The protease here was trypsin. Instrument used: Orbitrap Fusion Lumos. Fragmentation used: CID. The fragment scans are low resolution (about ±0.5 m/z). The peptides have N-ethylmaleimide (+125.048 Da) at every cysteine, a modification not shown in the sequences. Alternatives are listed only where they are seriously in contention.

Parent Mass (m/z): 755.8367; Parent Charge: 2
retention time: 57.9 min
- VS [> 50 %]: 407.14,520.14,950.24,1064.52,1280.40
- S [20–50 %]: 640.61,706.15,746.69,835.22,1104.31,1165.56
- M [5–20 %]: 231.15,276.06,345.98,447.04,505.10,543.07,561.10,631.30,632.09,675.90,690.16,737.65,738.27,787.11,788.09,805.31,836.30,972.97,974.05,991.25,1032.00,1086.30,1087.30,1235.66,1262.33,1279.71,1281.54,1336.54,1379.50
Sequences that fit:
#1 MVDTNDEWIMTR - near certain
Calculated monoisotopic mass: 1509.6592 Da
Matched intensity: 87%
Measured neutral mass: 1509.659 Da
Residues the ladder does not order: none
Ion assignments: 231.15 is b2; 276.06 is y2; 345.98 is b3; 407.14 is y3; 447.04 is b4; 520.14 is y4; 543.07 is b5-H2O; 561.10 is b5; 640.61 is y10^2; 675.90 is b6; 690.16 is y11^2; 706.15 is y5; 746.69 is parent-H2O^2; 787.11 is b7-H2O; 788.09 is b7-NH3; 805.31 is b7; 835.22 is y6; 836.30 is y6+i; 950.24 is y7; 991.25 is b8; 1064.52 is y8; 1086.30 is b9-H2O; 1087.30 is b9-NH3; 1104.31 is b9; 1165.56 is y9; 1262.33 is y10-H2O; 1280.40 is y10; 1281.54 is y10+i; 1336.54 is b11; 1379.50 is y11